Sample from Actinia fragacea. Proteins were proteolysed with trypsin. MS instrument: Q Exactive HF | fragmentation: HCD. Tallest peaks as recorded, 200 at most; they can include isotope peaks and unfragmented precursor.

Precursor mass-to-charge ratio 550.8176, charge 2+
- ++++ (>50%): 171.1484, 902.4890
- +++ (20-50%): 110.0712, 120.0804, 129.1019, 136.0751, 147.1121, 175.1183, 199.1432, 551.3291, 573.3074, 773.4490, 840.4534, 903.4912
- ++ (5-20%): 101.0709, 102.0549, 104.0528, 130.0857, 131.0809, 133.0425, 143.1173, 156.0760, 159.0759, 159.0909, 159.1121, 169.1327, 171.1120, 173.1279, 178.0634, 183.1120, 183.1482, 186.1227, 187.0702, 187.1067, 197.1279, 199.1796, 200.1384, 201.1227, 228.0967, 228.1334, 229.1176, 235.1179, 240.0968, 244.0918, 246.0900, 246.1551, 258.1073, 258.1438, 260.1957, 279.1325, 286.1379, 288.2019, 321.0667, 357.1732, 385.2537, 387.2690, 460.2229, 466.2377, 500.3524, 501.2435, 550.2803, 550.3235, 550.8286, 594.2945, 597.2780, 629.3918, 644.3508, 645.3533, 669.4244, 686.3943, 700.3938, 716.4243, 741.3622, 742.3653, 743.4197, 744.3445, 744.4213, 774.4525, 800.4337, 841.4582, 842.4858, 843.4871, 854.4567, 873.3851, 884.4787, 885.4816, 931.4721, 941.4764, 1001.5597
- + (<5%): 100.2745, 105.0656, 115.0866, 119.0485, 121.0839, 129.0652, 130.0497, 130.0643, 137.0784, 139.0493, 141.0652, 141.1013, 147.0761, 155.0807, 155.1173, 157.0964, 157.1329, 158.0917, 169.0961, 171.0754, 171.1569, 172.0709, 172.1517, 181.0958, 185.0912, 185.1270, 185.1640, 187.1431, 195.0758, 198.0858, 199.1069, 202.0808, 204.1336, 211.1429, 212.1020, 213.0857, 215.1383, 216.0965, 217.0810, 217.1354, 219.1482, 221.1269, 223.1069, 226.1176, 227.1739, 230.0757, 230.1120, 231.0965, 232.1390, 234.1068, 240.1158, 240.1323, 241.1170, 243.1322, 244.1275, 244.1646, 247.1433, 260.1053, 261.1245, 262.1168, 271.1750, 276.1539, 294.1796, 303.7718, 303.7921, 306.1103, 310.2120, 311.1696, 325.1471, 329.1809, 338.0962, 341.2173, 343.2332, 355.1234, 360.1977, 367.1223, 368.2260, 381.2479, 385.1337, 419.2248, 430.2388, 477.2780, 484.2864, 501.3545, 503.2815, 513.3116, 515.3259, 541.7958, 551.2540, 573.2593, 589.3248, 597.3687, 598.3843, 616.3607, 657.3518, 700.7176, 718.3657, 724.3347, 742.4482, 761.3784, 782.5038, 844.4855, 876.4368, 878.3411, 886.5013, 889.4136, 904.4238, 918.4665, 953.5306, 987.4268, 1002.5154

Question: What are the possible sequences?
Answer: VVEGSEIVLR (99%)

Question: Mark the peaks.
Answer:
175.1183: y1 +R
288.2019: y2 +L
387.2690: y3 +V
500.3524: y4 +I
629.3918: y5 +E
716.4243: y6 +S
773.4490: y7 +G
902.4890: y8 +E
1001.5597: y9 +V
199.1432: b2 +VV
158.0917: y1-NH3
271.1750: y2-NH3
884.4787: y8-H2O
171.1484: a2
286.1379: int VEG
102.0549: immonium E
172.1517: a2 M+1
501.3545: y4 M+1
774.4525: y7 M+1
885.4816: y8-H2O M+1
903.4912: y8 M+1